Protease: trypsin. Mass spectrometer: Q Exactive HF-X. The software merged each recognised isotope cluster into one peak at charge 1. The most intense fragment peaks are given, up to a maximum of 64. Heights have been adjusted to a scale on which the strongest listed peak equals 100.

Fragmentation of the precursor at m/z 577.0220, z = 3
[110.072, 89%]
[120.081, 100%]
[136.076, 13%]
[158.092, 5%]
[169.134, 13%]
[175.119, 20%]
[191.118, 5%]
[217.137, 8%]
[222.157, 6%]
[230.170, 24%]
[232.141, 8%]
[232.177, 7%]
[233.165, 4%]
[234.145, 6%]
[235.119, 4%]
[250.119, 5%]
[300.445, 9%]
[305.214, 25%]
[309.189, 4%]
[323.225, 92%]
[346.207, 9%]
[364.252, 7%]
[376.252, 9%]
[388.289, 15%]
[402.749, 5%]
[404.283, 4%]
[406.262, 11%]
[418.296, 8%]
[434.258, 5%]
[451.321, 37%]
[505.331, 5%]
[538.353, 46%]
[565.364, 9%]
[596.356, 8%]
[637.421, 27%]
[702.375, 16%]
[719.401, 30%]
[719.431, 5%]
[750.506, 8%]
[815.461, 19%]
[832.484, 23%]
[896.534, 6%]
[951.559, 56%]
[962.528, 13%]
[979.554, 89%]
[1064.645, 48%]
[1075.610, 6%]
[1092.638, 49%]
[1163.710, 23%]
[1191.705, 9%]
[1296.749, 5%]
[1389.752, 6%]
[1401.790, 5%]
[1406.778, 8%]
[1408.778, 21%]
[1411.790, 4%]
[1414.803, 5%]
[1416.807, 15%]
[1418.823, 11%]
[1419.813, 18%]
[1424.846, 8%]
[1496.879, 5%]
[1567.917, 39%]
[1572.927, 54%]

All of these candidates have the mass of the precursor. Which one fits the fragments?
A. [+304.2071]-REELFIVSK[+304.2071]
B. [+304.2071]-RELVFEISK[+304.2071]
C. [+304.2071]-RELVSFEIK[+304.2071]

The peptide is [+304.2071]-REELFIVSK[+304.2071] (A).

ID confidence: 99%
Peak assignments: Imm-F 120.081 | b5 979.554 | a5 951.559 | b6 1092.638 | a6 1064.645 | y2 538.353 | y1 451.321 | b3 719.401 | y3 637.421 | whole tag 305.214 | b4 832.484 | a7 1163.710 | b4-NH3 815.461 | b3-NH3 702.375 | b5-NH3 962.528 | b7 1191.705 | y4 750.506 | b7++ 596.356 | b6-NH3 1075.610